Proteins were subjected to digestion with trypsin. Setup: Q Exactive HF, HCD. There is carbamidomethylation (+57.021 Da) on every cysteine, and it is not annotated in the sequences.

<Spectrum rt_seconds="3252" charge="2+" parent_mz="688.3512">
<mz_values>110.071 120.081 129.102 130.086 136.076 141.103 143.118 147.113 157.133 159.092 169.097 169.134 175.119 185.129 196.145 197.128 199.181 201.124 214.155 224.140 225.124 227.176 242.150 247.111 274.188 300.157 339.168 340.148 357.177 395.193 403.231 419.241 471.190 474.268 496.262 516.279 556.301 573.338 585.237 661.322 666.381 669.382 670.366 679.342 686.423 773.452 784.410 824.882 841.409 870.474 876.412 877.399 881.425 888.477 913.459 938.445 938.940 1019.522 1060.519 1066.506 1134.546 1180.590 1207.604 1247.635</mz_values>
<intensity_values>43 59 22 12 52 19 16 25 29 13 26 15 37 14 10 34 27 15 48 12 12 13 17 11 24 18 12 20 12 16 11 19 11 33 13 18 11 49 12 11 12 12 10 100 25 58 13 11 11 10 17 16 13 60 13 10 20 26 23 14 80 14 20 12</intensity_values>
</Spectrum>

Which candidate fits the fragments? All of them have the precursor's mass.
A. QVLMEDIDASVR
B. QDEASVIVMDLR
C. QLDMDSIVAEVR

C = QLDMDSIVAEVR. Matches (b and y ions) = 3 for A, 3 for B and 13 for C.

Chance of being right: 99%
Labelled peaks:
175.119,y1
274.188,y2
403.231,y3
474.268,y4
573.338,y5
686.423,y6
773.452,y7
888.477,y8
1019.522,y9
1134.546,y10
1247.635,y11
242.150,b2
357.177,b3
870.474,y8-H2O
224.140,b2-H2O
225.124,b2-NH3
339.168,b3-H2O
340.148,b3-NH3
471.190,b4-NH3
585.237,b5-H2O
214.155,a2
679.342,prec-H2O^2
201.124,internal SI
300.157,internal VAE